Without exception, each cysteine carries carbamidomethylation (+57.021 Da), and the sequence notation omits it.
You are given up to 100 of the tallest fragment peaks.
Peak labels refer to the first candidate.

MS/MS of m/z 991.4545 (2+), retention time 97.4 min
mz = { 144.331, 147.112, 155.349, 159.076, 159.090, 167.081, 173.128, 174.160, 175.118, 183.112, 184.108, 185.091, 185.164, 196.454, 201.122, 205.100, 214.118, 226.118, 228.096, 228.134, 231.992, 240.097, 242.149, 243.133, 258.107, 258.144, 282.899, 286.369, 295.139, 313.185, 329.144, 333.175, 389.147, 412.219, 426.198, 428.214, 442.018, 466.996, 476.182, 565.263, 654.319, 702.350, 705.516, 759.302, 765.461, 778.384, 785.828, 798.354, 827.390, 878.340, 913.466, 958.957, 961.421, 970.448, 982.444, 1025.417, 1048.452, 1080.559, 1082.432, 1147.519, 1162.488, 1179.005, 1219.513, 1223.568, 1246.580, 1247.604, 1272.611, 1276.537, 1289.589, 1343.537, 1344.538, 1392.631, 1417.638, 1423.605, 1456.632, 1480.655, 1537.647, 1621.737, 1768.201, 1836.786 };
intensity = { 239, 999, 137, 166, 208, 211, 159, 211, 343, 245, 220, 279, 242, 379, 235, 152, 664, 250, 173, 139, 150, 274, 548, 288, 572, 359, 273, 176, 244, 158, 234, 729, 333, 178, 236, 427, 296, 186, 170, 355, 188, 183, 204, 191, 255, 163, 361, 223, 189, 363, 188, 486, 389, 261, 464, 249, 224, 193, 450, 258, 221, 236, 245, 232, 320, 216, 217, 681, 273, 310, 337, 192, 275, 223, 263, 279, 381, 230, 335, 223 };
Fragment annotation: {"147.112": "y1+ +K", "333.175": "y3+ +GE", "565.263": "y5+ +TM", "258.107": "b2+ +EQ", "389.147": "b3+ +M", "1289.589": "b10+", "1417.638": "b11+ +Q", "258.144": "y2-H2O+", "240.097": "b2-H2O+", "982.444": "parent-H2O++"}
Rank 1: EQMIEMEREIQTMGEK
Reliability: 90%
Modified residues: none | Chemical formula: C80H136N22O30S3 | Share of listed intensity explained: 20% | Bonds covered: 6 of 15 | Protein match: Myosin tail domain-containing protein (LOC115593208, A0A671VLB5) | Position in protein: 647-662 | Neutral mass: 1980.894 Da | Order not fixed by the main ion series: E1-Q2, I4-I10, T12-M13, G14-E15

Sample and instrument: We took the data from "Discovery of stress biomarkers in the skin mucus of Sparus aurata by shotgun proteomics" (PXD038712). The biological source of the sample is Sparus aurata. Experimental condition: material: skin mucus; treatment: hypoxia. The peptides come from proteins digested with trypsin. Instrument = Q Exactive.